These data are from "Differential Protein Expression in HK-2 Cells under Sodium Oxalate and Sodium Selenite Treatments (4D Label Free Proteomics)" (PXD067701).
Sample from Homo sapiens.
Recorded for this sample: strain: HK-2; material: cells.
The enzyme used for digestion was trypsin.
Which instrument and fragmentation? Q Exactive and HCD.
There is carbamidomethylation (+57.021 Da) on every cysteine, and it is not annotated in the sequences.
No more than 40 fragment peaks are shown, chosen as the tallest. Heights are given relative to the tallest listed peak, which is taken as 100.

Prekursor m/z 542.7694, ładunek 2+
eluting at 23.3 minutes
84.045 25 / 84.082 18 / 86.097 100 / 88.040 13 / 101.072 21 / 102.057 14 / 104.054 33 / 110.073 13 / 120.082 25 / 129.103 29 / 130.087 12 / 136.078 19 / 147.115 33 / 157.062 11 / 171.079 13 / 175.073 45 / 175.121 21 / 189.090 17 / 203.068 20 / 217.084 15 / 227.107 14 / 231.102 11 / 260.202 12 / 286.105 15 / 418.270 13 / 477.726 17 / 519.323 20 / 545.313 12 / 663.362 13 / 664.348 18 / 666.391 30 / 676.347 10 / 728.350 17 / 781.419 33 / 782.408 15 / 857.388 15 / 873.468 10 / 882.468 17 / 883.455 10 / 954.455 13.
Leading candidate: DSTDFTGTIK (prob. 99%)
Explained intensity: 59% | Backbone bonds with an ion: 7 of 9 | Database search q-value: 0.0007 | Protein match: Transferrin receptor protein 1 (TFRC, P02786) | Location: 136-145 | Protein's organism: Homo sapiens | Peptide ends: one end was not made by the enzyme | Order not fixed by the main ion series: D1-S2, G7-T8
Labelled peaks:
  147.115 y1 +K
  260.202 y2 +I
  418.270 y4 +GT
  519.323 y5 +T
  666.391 y6 +F
  781.419 y7 +D
  882.468 y8 +T
  203.068 b2 +DS
  129.103 y1-18
  130.087 y1-17
  286.105 b3-18
  88.040 a1
  175.073 a2
  171.079 internal-ST-18
  189.090 internal-ST
  217.084 internal-TD
  84.082 Imm-K-17
  86.097 Imm-L/I
  120.082 Imm-F